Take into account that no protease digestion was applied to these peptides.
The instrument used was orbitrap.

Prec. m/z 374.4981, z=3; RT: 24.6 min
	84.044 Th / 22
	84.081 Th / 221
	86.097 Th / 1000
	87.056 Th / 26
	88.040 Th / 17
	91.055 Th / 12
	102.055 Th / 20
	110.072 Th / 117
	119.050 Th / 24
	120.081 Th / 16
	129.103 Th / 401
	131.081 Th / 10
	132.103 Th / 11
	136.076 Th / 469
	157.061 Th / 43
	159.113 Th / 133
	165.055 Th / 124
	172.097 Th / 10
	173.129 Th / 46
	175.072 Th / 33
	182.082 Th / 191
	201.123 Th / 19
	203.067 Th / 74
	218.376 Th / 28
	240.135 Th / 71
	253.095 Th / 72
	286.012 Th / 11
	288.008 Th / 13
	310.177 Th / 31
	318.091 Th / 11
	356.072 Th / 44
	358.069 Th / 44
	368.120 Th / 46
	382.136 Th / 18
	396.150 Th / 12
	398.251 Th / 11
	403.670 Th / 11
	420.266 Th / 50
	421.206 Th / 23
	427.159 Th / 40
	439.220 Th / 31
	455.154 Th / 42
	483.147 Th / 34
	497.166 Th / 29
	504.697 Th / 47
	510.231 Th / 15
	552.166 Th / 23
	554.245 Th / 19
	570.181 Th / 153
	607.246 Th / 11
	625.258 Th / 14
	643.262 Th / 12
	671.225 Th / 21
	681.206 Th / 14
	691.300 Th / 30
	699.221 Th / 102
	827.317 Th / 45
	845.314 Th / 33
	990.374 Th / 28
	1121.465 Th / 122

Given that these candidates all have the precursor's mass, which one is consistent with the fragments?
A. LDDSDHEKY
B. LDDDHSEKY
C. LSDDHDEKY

Best fit: C

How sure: almost certain
Peak labels:
84.04 → imm. E-H2O
84.08 → imm. K-NH3
86.10 → imm. L/I
88.04 → imm. D
102.06 → imm. E
110.07 → imm. H
136.08 → imm. Y
173.13 → a2
175.07 → int(SD-CO)
182.08 → y1
201.12 → b2
203.07 → int(SD)
253.10 → int(DH)
310.18 → y2
318.09 → int(SDD)
368.12 → int(DDH)
382.14 → int(HDE)
403.67 → y6++
421.21 → y3-H2O
439.22 → y3
455.15 → int(SDDH)
483.15 → int(DDHD)
497.17 → int(DHDE)
504.70 → y8++
510.23 → int(HDEK)
554.25 → y4
691.30 → y5
990.37 → y8-H2O